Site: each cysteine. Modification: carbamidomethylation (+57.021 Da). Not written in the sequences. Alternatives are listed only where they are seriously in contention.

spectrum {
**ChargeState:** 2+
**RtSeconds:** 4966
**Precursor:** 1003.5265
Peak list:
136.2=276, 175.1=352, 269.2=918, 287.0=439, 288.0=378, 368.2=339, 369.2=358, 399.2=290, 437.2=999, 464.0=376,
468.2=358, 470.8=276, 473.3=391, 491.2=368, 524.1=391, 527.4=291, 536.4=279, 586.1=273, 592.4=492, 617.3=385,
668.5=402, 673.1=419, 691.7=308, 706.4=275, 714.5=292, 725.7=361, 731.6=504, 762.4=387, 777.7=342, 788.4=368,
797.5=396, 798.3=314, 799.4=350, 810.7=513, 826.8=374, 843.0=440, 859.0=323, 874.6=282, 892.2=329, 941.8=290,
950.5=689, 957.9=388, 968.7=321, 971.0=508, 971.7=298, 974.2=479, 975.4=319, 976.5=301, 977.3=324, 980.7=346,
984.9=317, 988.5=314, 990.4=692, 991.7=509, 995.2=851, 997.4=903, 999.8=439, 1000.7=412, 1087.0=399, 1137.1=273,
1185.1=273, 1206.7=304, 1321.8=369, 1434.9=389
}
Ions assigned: 491.2 (y(4)) | 592.4 (y(5)) | 762.4 (y(7)) | 1206.7 (y(11)) | 1321.8 (y(12)) | 1434.9 (y(13)) | 473.3 (b(5)) | 269.2 (b(3)-H2O) | 368.2 (b(4)-H2O) | 369.2 (b(4)-NH3)
Sequence: ANTVSVIDTETLAVTGTWK [secure]
Modifications: none; Molecular formula: C88H144N22O31; Matched intensity: 17%; Cleavages seen: 7 of 18; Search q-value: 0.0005

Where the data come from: Species: Methylorubrum extorquens PA1. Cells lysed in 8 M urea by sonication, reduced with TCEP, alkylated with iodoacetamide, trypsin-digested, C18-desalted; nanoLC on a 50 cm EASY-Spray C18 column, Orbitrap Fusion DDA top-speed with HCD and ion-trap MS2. Sample conditions: strain: PA1; material: bacterial cells; setting: in planta (Arabidopsis thaliana phyllosphere). Digestion was done with trypsin. Spectra from Orbitrap Fusion, fragmentation method HCD. Fragments were measured at unit resolution, so match them within 0.5 m/z.